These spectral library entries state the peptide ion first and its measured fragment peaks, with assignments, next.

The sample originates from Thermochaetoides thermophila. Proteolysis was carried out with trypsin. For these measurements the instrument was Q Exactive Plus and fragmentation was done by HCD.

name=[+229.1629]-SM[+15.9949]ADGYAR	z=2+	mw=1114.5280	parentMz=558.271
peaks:
[526.2704] 999 <p-CH4SO^2>
[466.2391] 135 <y4>
[586.3015] 84 <b4-CH4SO>
[897.4175] 75
[175.1185] 61 <y1>
[896.4191] 46
[806.3895] 38 <b6-CH4SO>
[230.1695] 38 <cleaved tag>
[289.2061] 37 <a1>
[173.4665] 37
[894.4073] 36
[550.7586] 34
[709.3240] 34
[650.2979] 33 <b4>
[525.7692] 31
[643.3242] 28 <b5-CH4SO>
[136.0753] 25 <imm(Y)>
[229.1285] 25 <y2-NH3>
[877.4281] 24 <b7-CH4SO>
[870.3848] 23 <b6>
[288.2018] 22
[961.4083] 18
[759.4333] 18
[537.3133] 17
[517.2656] 17 <b3-H2O>
[822.3751] 16
[158.0918] 16 <y1-NH3>
[707.3210] 16 <b5>
[652.3021] 15 <y6>
[829.4385] 14
[735.3395] 14 <y7-CH4SO>
[248.1798] 14
[317.2014] 13 <b1>
[473.3255] 13
[230.1369] 13
[512.7592] 13
[778.3924] 13
[247.1962] 13
[960.4091] 12
[893.4068] 11
Posterior probability: 0.99

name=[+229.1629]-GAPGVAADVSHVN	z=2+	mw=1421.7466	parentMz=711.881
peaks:
[1054.5707] 999 <b10>
[110.0710] 971 <imm(H)>
[868.4708] 921 <b8>
[1036.5602] 451 <b10-H2O>
[967.5386] 447 <b9>
[611.3699] 321 <b5>
[587.3133] 294 <b11-H2O^2>
[358.2277] 289 <b2>
[596.3180] 231 <b11^2>
[682.4070] 221 <b6>
[369.1870] 187 <y3>
[753.4440] 184 <b7>
[341.7068] 180
[582.3216] 173
[237.1340] 147 <int HV>
[225.0976] 145 <int SH>
[173.4671] 137
[703.3668] 134 <p-NH3^2>
[324.1657] 129 <int VSH>
[197.1028] 116 <int SH-CO>
[527.7891] 113
[645.8528] 112 <b12^2>
[258.1076] 104 <int AAD>
[434.7386] 102
[377.2252] 99
[330.2326] 96 <a2>
[456.2188] 93 <y4>
[230.1698] 91 <cleaved tag>
[209.1391] 83 <int HV-CO>
[512.3018] 77 <b4>
[511.2496] 74 <int PGVAAD>
[1026.5759] 73 <a10>
[631.8548] 72
[484.2721] 71
[583.3756] 70 <a5>
[287.1904] 57 <b1>
[1065.5294] 57 <y11>
[555.2860] 45 <y5>
[867.4688] 45
[439.1913] 40 <y4-NH3>
Posterior probability: 0.99